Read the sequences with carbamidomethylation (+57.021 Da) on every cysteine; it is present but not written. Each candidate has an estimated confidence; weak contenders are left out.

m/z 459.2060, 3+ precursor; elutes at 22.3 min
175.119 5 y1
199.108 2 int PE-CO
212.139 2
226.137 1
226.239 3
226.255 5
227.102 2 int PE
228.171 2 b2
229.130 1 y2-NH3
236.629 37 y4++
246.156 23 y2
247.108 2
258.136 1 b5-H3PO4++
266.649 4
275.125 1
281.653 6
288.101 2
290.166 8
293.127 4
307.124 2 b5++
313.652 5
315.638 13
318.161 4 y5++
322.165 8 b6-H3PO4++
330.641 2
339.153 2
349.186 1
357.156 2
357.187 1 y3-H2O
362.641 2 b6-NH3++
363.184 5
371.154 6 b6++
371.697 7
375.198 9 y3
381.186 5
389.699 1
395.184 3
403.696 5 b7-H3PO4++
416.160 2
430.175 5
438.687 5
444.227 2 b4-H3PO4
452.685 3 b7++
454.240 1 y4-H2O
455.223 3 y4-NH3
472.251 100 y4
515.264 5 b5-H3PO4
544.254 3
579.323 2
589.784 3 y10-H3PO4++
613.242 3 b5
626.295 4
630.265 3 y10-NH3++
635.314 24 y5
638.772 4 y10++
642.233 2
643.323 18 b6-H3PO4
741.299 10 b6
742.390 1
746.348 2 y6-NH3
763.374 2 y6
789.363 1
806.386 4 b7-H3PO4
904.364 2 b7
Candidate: VKS(ph)M(ox)AQYPEAR
P(correct): 0.99
Also possible: n/a
Modifications: phosphorylation on S3 and oxidation on M4 | Chemical formula: C55H91N16O21PS | Precursor error: -3.0 ppm | Intensity explained: 73% | Backbone bonds with an ion: 8 of 10 | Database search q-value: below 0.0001 | Neutral mass: 1374.596 Da

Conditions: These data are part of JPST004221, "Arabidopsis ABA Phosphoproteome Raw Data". This one is from Arabidopsis thaliana. Phosphopeptides enriched by HAMMOC (hydroxy acid-modified metal oxide chromatography); label-free quantification by data-dependent acquisition on a Q Exactive. Sample conditions: strain: Col-0; genotype: wild type; material: root; treatment: abscisic acid (ABA); dose: 50 µM; time: 0 min; extract: phosphopeptide enrichment (HAMMOC). The proteins were cleaved with trypsin. Peptides were fragmented with HCD and the spectra were recorded on Q Exactive.